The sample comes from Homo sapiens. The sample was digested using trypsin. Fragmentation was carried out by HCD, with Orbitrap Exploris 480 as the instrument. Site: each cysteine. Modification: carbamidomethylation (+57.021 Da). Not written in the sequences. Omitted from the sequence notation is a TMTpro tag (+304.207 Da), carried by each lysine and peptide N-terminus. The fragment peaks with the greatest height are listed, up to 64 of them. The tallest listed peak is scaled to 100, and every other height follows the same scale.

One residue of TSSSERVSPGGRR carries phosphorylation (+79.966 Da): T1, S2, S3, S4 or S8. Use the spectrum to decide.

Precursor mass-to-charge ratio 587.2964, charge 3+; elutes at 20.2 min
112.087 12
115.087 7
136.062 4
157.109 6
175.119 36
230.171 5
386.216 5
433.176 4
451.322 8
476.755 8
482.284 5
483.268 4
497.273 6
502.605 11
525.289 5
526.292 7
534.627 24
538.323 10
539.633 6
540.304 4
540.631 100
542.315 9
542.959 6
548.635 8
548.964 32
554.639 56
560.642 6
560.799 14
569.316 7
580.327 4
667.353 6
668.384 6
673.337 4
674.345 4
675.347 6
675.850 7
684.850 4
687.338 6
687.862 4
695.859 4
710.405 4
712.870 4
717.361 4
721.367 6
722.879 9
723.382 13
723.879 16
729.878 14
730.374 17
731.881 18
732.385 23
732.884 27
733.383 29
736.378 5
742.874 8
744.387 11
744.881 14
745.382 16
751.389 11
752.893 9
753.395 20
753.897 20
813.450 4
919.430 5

Localized to S8: TSSSERVS[Phospho]PGGRR. ion(s): b(6)++ at 476.755, b(7)++ at 526.292 and b(4) at 667.353 | fits: S8 | does not fit: S4. The fragment evidence, b(6)++ at 476.755, b(7)++ at 526.292 and b(4) at 667.353, agrees with S8 but not with S3. Evidence: b(6)++ at 476.755, b(7)++ at 526.292 and b(4) at 667.353. Fits S8. Does not fit S2.

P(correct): 99%
What each peak is: 112.087: Imm-R-NH3, 157.109: y(1)-H2O, 175.119: y(1), 476.755: b(6)++, 525.289: y(5)-NH3, 526.292: b(7)++, 542.315: y(5), 554.639: precursor-H3PO4+++, 560.799: b(8)-H3PO4++, 580.327: b(3), 667.353: b(4), 710.405: y(7)-H3PO4